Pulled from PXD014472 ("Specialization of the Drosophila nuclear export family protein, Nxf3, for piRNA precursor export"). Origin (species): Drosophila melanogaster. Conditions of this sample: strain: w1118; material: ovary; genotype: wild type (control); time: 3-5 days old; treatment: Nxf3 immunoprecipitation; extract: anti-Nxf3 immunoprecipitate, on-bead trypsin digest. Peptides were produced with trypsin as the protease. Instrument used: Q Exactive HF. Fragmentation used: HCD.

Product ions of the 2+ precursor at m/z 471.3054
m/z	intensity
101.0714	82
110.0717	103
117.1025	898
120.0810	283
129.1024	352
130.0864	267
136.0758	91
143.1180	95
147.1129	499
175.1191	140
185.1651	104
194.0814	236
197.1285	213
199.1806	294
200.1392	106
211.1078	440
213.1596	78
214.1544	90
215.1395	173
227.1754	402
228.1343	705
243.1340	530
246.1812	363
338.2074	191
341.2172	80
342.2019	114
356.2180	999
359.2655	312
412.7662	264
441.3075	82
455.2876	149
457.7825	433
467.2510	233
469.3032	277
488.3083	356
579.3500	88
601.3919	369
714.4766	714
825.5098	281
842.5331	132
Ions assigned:
147.1129 → y1 +K
246.1812 → y2 +V
359.2655 → y3 +L
488.3083 → y4 +E
601.3919 → y5 +I
714.4766 → y6 +L
842.5331 → y7 +Q
228.1343 → b2 +VQ
341.2172 → b3 +L
129.1024 → y1-H2O
130.0864 → y1-NH3
825.5098 → y7-NH3
412.7662 → y7-H2O++
211.1078 → b2-NH3
200.1392 → a2
185.1651 → internal-LV-CO
199.1806 → internal-LI-CO
213.1596 → internal-LV
215.1395 → internal-IE-CO
227.1754 → internal-LI
243.1340 → internal-IE
338.2074 → internal-LIE-H2O
342.2019 → internal-ELV
356.2180 → internal-LIE
455.2876 → internal-IELV
469.3032 → internal-LIEL
101.0714 → Q immonium
Candidate: VQLIELVK [very high]
PTMs: none
Monoisotopic mass: 940.5957 Da
Error: +0.6 ppm
Bonds covered: 7 of 7
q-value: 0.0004
Taxon: Drosophila melanogaster
Measured neutral mass: 940.596 Da
Order not shown by the fragments: none